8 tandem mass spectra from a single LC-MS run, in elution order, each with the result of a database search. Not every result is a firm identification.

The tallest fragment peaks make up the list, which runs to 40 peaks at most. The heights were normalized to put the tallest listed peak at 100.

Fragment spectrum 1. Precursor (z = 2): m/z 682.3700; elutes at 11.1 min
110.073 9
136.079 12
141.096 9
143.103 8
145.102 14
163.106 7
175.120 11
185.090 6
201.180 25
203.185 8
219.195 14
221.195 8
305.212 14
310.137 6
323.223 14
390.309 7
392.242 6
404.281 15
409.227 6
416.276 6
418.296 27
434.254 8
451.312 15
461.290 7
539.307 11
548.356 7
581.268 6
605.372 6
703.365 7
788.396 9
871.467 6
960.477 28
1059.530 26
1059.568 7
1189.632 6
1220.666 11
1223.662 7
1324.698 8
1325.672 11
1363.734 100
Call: [+304.2054]-VGAEAGTLADR [0.50]
What each peak is: {"960.477": "y10", "404.281": "b1", "305.212": "intact tag", "175.120": "y1", "703.365": "y7", "1189.632": "b10"}

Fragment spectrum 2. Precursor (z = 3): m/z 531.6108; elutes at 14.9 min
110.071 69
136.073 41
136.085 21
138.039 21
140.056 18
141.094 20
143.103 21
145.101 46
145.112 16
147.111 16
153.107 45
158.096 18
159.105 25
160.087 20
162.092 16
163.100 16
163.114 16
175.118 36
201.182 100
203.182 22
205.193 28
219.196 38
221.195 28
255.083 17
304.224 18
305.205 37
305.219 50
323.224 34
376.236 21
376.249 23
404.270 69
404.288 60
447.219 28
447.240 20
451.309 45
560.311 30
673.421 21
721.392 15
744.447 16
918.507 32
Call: no confident match

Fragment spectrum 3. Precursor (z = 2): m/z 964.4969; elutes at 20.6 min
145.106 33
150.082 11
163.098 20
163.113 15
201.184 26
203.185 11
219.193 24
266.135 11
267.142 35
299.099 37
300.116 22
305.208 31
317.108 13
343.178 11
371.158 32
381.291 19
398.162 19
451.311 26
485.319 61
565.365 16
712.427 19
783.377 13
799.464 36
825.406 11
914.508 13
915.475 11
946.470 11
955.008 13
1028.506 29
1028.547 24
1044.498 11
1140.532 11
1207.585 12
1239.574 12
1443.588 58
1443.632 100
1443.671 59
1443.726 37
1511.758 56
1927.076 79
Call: unassigned

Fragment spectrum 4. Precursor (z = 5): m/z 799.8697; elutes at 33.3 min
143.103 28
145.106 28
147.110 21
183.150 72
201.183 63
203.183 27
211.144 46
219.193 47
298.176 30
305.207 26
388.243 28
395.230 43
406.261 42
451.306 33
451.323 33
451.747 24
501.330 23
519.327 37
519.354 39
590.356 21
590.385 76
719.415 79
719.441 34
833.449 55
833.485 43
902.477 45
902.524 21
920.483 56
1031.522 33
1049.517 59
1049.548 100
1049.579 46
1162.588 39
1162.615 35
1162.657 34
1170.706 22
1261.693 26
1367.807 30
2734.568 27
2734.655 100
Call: [+304.2054]-TLAENSELVPPLSPGQEIIRPIENPIK[+304.2054]K[+304.2054] [0.90]
PTMs: an iTRAQ 8-plex tag on the N-terminus, an iTRAQ 8-plex tag on K27 and an iTRAQ 8-plex tag on K28
Theoretical neutral mass: 3994.3235 Da
Matched intensity: 56%
Bond coverage: 10 of 27
What each peak is: {"1049.548": "b7", "2734.655": "y19", "719.415": "b4", "590.385": "b3", "183.150": "internal PL-CO", "920.483": "b6", "211.144": "internal PL", "902.477": "b6-H2O", "395.230": "internal PPLS", "406.261": "b1", "519.354": "b2", "1162.615": "b8", "451.323": "y1", "1031.522": "b7-H2O", "1367.807": "y19²⁺", "298.176": "internal PLS", "1261.693": "b9", "501.330": "b2-H2O", "1170.706": "y15²⁺"}

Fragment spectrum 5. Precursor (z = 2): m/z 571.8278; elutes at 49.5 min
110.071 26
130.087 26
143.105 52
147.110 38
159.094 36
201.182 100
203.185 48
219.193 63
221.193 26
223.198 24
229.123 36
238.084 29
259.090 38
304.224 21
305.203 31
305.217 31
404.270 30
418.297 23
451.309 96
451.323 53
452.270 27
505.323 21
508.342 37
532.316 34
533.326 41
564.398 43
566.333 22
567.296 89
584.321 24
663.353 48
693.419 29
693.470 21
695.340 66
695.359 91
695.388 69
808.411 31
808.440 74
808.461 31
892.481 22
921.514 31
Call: none found

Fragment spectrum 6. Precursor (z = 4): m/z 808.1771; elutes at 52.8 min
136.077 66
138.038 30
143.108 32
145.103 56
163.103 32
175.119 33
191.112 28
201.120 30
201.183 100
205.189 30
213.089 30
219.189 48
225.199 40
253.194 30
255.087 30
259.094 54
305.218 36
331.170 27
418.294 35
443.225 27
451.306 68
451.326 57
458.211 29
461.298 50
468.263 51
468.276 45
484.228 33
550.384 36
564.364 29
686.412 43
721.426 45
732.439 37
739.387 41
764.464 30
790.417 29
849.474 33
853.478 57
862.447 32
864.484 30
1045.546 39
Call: unassigned

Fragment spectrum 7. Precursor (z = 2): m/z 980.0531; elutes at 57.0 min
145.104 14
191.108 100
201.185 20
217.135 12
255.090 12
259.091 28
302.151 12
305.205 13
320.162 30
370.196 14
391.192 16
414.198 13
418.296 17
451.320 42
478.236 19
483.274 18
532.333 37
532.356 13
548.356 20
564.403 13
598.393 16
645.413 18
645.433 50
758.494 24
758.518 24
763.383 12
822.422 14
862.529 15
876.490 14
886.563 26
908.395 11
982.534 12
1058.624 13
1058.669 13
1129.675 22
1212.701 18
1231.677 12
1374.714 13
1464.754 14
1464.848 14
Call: no confident match

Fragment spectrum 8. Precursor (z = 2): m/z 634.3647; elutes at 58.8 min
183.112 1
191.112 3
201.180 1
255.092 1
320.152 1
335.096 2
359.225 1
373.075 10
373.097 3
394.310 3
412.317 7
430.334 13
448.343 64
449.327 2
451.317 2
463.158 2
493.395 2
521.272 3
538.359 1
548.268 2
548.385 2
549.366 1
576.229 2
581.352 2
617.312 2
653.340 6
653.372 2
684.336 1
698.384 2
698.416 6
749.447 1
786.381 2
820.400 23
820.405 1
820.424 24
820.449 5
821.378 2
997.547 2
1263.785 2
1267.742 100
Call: no peptide assigned

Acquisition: Sample source (organism): Arachis hypogaea. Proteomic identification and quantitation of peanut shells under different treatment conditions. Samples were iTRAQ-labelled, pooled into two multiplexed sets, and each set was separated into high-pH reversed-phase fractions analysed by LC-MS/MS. Proteolytic enzyme: trypsin. What were the spectra measured on? TripleTOF 5600.